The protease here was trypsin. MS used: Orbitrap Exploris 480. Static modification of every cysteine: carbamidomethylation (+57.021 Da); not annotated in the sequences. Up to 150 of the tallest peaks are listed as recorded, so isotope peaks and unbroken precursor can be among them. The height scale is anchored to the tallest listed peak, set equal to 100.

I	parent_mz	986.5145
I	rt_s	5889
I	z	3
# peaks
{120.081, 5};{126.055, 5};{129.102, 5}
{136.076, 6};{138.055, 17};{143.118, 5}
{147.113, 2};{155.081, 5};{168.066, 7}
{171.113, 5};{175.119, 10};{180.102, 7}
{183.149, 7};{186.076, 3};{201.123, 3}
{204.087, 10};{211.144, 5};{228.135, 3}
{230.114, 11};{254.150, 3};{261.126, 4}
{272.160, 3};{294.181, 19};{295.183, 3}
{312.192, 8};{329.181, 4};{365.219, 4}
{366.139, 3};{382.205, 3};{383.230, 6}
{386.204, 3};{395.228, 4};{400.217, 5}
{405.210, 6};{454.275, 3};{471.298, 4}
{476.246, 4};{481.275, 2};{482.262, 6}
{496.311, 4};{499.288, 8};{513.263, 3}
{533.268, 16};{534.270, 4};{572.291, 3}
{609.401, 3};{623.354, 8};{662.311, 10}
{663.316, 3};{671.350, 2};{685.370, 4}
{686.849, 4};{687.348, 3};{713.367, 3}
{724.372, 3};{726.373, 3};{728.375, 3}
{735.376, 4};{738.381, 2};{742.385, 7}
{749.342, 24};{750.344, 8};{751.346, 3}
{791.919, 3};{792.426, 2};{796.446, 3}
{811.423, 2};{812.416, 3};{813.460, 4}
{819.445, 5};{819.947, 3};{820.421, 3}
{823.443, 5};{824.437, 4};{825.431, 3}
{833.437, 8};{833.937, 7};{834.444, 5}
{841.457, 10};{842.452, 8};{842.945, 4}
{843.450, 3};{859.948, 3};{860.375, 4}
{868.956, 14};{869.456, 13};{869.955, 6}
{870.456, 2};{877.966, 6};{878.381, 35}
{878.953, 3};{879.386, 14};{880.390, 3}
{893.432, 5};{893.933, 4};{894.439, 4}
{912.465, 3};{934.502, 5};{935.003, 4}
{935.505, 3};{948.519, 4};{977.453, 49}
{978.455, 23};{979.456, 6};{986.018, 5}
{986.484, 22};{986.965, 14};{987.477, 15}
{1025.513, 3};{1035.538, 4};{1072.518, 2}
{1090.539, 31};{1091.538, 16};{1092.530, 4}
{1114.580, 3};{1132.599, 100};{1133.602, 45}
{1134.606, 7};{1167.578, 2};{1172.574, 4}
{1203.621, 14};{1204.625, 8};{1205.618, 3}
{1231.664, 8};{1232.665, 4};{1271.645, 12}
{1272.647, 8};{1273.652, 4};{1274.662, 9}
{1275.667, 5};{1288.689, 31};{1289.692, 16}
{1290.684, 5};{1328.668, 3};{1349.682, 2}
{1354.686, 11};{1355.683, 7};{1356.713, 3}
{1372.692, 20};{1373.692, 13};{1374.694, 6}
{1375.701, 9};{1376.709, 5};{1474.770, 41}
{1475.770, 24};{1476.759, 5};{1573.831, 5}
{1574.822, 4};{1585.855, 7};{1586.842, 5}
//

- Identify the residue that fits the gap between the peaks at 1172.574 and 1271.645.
  Observed difference: 99.071. Matching residue: valine (V). Residue mass: 99.068.

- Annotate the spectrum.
  - immonium F, 120.081
- y1, 175.119
- internal PL-CO, 183.149
- internal SL, 201.123
- internal PL, 211.144
- y4-NH3++, 230.114
- b2, 261.126
- internal TPL-H2O, 294.181
- internal TPL-H2O iso1, 295.183
- internal TPL, 312.192
- internal PLTA, 383.230
- y3, 405.210
- y4, 476.246
- internal PLTAL, 496.311
- b9++, 513.263
- y5, 533.268
- y5 iso1, 534.270
- internal PLTALL, 609.401
- y6, 662.311
- y6 iso1, 663.316
- b12++, 686.849
- b12++ iso1, 687.348
- b13-H2O++, 726.373
- b13++, 735.376
- b7-H2O, 742.385
- y7, 749.342
- y7 iso1, 750.344
- y7 iso2, 751.346
- b14++, 791.919
- b14++ iso1, 792.426
- b15-H2O++, 833.437
- b15-H2O++ iso1, 833.937
- b15-H2O++ iso2, 834.444
- y8-H2O, 860.375
- b16-H2O++, 868.956
- b16-H2O++ iso1, 869.456
- b16-H2O++ iso2, 869.955
- b16-H2O++ iso3, 870.456
- b16++, 877.966
- y8, 878.381
- y8 iso1, 879.386
- y8 iso2, 880.390
- b17++, 934.502
- b17++ iso1, 935.003
- b17++ iso2, 935.505
- y9, 977.453
- y9 iso1, 978.455
- y9 iso2, 979.456
- b9, 1025.513
- y10-H2O, 1072.518
- y10, 1090.539
- y10 iso1, 1091.538
- b10, 1172.574
- y11, 1203.621
- y11 iso1, 1204.625
- y11 iso2, 1205.618
- b11, 1271.645
- b11 iso1, 1272.647
- b11 iso2, 1273.652
- y12, 1274.662
- y12 iso1, 1275.667
- b12-H2O, 1354.686
- b12-H2O iso1, 1355.683
- b12, 1372.692
- b12 iso1, 1373.692
- b12 iso2, 1374.694
- y13, 1375.701
- y13 iso1, 1376.709
- y15, 1585.855

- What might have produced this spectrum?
  IM[Oxidation]SLAVEHQFVTPLTALLVESEGATER
How sure: very strong, 99%
Close rivals: none
Probable co-eluting peptide: GITQVWGVPSPIDTVFTR, charge 2, m/z 987.03; its peaks: b2 171.113, b3 272.160, b4 400.217, b5 499.288, y5 623.354, b6 685.370, y6 738.381, b8 841.457, y8 948.519, y10 1132.599, y11 1231.664, y12 1288.689, y13 1474.770, y14 1573.831